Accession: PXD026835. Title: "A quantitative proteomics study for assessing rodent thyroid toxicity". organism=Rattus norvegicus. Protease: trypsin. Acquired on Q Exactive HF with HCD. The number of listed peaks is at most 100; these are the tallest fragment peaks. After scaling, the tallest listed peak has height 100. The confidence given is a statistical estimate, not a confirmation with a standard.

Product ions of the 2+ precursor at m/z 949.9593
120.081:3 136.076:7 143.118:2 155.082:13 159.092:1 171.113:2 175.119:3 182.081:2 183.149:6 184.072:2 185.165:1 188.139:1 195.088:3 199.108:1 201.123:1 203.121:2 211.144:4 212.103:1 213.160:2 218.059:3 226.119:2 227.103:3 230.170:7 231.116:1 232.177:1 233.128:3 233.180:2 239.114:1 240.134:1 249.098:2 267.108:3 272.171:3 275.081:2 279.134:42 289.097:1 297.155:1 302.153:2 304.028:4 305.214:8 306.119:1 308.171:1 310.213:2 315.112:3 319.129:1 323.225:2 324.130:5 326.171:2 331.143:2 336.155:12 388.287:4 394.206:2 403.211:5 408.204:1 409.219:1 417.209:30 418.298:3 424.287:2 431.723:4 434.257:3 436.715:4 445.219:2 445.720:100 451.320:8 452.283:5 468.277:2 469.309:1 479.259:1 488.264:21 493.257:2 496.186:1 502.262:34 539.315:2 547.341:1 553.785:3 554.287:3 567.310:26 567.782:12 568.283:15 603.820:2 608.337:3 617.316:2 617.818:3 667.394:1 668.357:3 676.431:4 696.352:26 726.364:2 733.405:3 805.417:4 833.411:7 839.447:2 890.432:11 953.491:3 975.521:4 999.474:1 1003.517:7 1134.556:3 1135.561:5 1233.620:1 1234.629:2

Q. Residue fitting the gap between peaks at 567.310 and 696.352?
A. A gap of 129.042 fits glutamate (E), residue mass 129.043.

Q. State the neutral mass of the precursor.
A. With 1.00728 as the proton mass, (m/z − 1.00728) × 2 = 1897.904 Da.

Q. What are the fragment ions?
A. y1 (182.081), y2 (279.134), y3 (336.155), y4 (496.186), b1 (452.283), b2 (567.310), b3 (696.352), b4 (833.411), b5 (890.432), b6 (1003.517), b7 (1134.556), b7++ (567.782), b8 (1233.620), b8++ (617.316), a1 (424.287), a2 (539.315), a3 (668.357), a4 (805.417), a6 (975.521), int(GC[Carbamidomethyl]G) (275.081), int(GIM) (302.153), int(EHG-H2O) (306.119), int(HGI) (308.171), int(C[Carbamidomethyl]GP) (315.112), int(EHG) (324.130), int(LGC[Carbamidomethyl]) (331.143), immonium F (120.081), immonium Y (136.076), cleaved tag (305.214), b7++ M+1 (568.283), b8 M+1 (1234.629)

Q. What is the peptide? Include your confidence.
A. [TMTpro]-FDEHGIMVLGC[Carbamidomethyl]GPY, probability 99%